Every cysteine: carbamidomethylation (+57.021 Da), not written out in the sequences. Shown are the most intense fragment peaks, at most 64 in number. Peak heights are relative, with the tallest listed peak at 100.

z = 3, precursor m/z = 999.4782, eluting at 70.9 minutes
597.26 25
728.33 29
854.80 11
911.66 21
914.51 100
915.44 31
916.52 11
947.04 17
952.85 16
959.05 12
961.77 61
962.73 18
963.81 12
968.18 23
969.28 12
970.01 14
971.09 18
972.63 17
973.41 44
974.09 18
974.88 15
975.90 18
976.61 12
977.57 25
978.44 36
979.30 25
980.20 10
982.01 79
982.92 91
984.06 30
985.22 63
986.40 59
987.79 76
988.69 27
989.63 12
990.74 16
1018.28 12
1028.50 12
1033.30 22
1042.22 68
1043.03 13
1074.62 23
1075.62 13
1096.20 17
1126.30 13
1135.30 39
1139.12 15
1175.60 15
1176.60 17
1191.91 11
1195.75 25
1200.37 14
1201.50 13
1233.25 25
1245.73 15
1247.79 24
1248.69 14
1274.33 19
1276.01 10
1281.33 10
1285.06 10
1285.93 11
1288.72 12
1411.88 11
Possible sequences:
1. (+43.01)-NYEFMWNPHLGYILTCPSNLGTGLR, 85%
Modified residues: carbamylation on the N-terminus; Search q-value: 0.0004; Protein: Creatine kinase B-type (Ckb, Q04447); Taxon: Mus musculus
Peak labels:
597.26 25 b4
728.33 29 b5
854.80 11 ?
911.66 21 b14²⁺
914.51 100 y9
915.44 31 y9 iso1
916.52 11 ?
947.04 17 ?
952.85 16 ?
959.05 12 ?
961.77 61 b15²⁺
962.73 18 ?
963.81 12 ?
968.18 23 ?
969.28 12 ?
970.01 14 ?
971.09 18 ?
972.63 17 ?
973.41 44 ?
974.09 18 ?
974.88 15 ?
975.90 18 ?
976.61 12 ?
977.57 25 ?
978.44 36 ?
979.30 25 ?
980.20 10 ?
982.01 79 ?
982.92 91 ?
984.06 30 ?
985.22 63 y18²⁺
986.40 59 ?
987.79 76 ?
988.69 27 ?
989.63 12 ?
990.74 16 ?
1018.28 12 ?
1028.50 12 b7
1033.30 22 ?
1042.22 68 y19²⁺ or b16²⁺
1043.03 13 ?
1074.62 23 y10
1075.62 13 y10 iso1
1096.20 17 ?
1126.30 13 ?
1135.30 39 y20²⁺
1139.12 15 ?
1175.60 15 y11
1176.60 17 ?
1191.91 11 ?
1195.75 25 ?
1200.37 14 ?
1201.50 13 ?
1233.25 25 ?
1245.73 15 ?
1247.79 24 b20²⁺
1248.69 14 ?
1274.33 19 y22²⁺
1276.01 10 ?
1281.33 10 ?
1285.06 10 ?
1285.93 11 ?
1288.72 12 y12
1411.88 11 b24²⁺

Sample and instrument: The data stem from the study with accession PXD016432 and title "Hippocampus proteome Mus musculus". The sample comes from Mus musculus. Enzyme: trypsin. Instrument = Orbitrap Fusion ETD; fragmentation = CID. Low-resolution MS/MS; allow 0.5 m/z on fragment masses.